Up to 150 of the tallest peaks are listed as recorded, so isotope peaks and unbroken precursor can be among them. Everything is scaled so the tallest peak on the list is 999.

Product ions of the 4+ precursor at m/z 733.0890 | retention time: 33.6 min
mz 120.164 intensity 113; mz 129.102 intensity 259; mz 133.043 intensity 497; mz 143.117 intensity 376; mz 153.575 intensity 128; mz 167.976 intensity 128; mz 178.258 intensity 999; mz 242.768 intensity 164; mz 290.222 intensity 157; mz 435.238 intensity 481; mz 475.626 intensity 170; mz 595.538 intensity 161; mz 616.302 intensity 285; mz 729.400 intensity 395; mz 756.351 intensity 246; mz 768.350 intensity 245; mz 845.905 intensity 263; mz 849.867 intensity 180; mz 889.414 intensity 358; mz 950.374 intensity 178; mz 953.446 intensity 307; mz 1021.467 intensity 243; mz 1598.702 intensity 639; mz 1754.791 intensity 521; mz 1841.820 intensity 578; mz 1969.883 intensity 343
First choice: (cam)-IKDAMIC(cam)AGASGVSSC(cam)M(ox)GDSGGPLVC(cam)KK [doubtful]; or IK(cam)DAMIC(cam)AGASGVSSC(cam)M(ox)GDSGGPLVC(cam)KK [doubtful]; or IKD(cam)AMIC(cam)AGASGVSSC(cam)M(ox)GDSGGPLVC(cam)KK [doubtful]
The site of the modification is ambiguous.
Observed mass: 2928.327 Da
Identified fragments (first sequence): 1598.702 = y15 | 1841.820 = y18 | 1754.791 = y17 | 133.043 = C(cam) immonium | 435.238 = y3 | 729.400 = b6 | 143.117 = a1 | 1969.883 = y20 | 129.102 = y1-H2O

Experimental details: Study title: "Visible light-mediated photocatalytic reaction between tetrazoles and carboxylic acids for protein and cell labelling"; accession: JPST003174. Sample details: material: chymotrypsinogen protein. The proteins underwent trypsin digestion. Ions fragmented via HCD.